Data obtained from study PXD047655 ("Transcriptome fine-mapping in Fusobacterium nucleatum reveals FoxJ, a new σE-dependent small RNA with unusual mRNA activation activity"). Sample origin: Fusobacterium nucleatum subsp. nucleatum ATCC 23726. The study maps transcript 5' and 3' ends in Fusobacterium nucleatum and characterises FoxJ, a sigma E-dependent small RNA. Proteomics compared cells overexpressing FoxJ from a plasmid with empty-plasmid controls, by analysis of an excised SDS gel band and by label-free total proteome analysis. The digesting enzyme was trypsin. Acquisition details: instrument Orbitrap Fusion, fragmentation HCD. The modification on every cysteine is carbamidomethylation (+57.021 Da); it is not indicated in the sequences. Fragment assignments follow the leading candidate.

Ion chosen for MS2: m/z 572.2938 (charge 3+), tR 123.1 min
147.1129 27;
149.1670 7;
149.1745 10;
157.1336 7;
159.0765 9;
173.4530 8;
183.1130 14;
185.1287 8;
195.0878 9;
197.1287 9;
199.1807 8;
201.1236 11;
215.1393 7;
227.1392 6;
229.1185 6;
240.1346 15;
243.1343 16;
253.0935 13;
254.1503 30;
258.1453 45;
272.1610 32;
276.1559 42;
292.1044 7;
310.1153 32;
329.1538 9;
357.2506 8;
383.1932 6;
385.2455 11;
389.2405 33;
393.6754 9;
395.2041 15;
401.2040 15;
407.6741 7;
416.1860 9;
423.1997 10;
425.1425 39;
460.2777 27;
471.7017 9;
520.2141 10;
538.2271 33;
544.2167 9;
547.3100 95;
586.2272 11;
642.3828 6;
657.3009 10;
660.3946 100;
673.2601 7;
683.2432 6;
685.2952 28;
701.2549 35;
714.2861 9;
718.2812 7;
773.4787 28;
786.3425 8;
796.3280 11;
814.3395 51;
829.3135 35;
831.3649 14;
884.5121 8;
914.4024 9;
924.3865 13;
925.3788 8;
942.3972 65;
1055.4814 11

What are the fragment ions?
| m/z | ion |
|---|---|
| 147.1129 | y1 |
| 276.1559 | y2 |
| 389.2405 | y3 |
| 460.2777 | y4 |
| 547.3100 | y5 |
| 660.3946 | y6 |
| 773.4787 | y7 |
| 229.1185 | b2 |
| 423.1997 | b4 |
| 538.2271 | b5 |
| 685.2952 | b6 |
| 814.3395 | b7 |
| 407.6741 | b7^2 |
| 942.3972 | b8 |
| 471.7017 | b8^2 |
| 1055.4814 | b9 |
| 642.3828 | y6-H2O |
| 884.5121 | y8-NH3 |
| 520.2141 | b5-H2O |
| 796.3280 | b7-H2O |
| 924.3865 | b8-H2O |
| 925.3788 | b8-NH3 |
| 201.1236 | a2 |
| 258.1453 | a3 |
| 395.2041 | a4 |
| 657.3009 | a6 |
| 786.3425 | a7 |
| 914.4024 | a8 |
| 157.1336 | int AL-CO |
| 159.0765 | int SA |
| 185.1287 | int AL |
| 195.0878 | int GH |
| 215.1393 | int LE-CO |
| 243.1343 | int LE |
| 253.0935 | int HD |
| 254.1503 | int LSA-H2O |
| 272.1610 | int LSA |
| 310.1153 | int DGH |
| 385.2455 | int ILSA |
| 401.2040 | int SALE |
| 425.1425 | int DGHD |

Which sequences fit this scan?
IDGHDFEQILSALEK
Probability correct: 0.99

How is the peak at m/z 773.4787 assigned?
That peak, m/z 773.4787, is y7: the last 7 residues (ILSALEK), charge 1+.